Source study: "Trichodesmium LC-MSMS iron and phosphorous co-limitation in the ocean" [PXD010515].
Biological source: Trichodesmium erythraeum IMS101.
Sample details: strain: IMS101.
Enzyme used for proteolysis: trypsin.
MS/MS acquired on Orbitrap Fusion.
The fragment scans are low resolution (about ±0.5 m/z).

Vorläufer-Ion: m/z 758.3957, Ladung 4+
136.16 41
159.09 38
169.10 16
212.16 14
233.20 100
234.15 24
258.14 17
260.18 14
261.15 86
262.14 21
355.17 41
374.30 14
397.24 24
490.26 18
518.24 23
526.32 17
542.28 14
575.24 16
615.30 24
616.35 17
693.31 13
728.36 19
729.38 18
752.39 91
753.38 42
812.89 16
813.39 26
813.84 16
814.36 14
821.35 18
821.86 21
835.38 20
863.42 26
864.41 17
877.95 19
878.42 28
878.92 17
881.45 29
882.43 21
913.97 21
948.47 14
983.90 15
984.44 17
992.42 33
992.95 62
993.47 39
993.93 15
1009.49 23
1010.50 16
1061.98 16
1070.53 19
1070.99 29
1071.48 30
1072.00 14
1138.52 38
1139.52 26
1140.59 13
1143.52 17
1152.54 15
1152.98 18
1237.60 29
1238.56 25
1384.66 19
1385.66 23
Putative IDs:
1. FLLPAWYGVGTALQEFVEKEPEEHLK [99%]
Modified residues: none
Monoisotopic mass: 3029.5539 Da
Mass error: -0.1 ppm
Bond coverage: 18 of 25
Protein match: Phosphoenolpyruvate carboxylase (ppc, Q117S5)
Residues: 868-893
Taxon: Trichodesmium erythraeum
Neutral mass: 3029.554 Da
Order taken from the database: F1-L2, P4-A5, G10-A12, Q14-E15, P21-E22, L25-K26
Assignments: 136.16 Y immonium; 159.09 W immonium; 233.20 a2; 260.18 y2; 261.15 b2; 374.30 b3; 397.24 y3; 526.32 y4; 542.28 b5; 728.36 b6; 752.39 y6; 753.38 y6 isotope; 821.86 y13^2+; 863.42 y7-H2O; 878.42 y14^2+; 881.45 y7; 948.47 b8; 992.95 y17^2+; 1009.49 y8; 1010.50 y8 isotope; 1070.99 y19^2+; 1138.52 y9; 1139.52 y9 isotope; 1152.54 y20^2+; 1237.60 y10; 1238.56 y10 isotope; 1384.66 y11; 1385.66 y24^2+